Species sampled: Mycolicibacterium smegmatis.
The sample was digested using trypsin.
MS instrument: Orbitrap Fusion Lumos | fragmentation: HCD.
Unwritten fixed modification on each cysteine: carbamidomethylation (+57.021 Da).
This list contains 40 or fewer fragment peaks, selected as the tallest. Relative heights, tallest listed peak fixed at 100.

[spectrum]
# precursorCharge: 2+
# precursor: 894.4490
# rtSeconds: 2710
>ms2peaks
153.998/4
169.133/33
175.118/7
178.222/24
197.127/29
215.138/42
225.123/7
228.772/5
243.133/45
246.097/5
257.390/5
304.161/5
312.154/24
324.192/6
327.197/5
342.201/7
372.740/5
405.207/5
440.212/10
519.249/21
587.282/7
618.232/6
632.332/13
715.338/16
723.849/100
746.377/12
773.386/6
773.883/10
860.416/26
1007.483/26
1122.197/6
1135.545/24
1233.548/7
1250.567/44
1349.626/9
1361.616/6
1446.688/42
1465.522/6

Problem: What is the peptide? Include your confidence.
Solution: EIVPVDQFNNLNTER, high, 99%

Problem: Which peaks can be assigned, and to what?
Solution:
169.133,int VP-CO
175.118,y1
197.127,int VP
215.138,a2
225.123,b2-H2O
243.133,b2
304.161,y2
312.154,int PVD
324.192,b3-H2O
342.201,b3
405.207,y3
440.212,int PVDQ
519.249,y4
587.282,int PVDQF
632.332,y5
715.338,y12-NH3²⁺
723.849,y12²⁺
746.377,y6
773.386,y13²⁺
773.883,y13²⁺ iso1
860.416,y7
1007.483,y8
1135.545,y9
1233.548,y10-NH3
1250.567,y10
1349.626,y11
1446.688,y12

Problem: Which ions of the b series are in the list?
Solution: b2 and b3.

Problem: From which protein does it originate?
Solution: Conserved integral membrane protein (MSMEI_5546, I7GEN2), residues 119 to 133.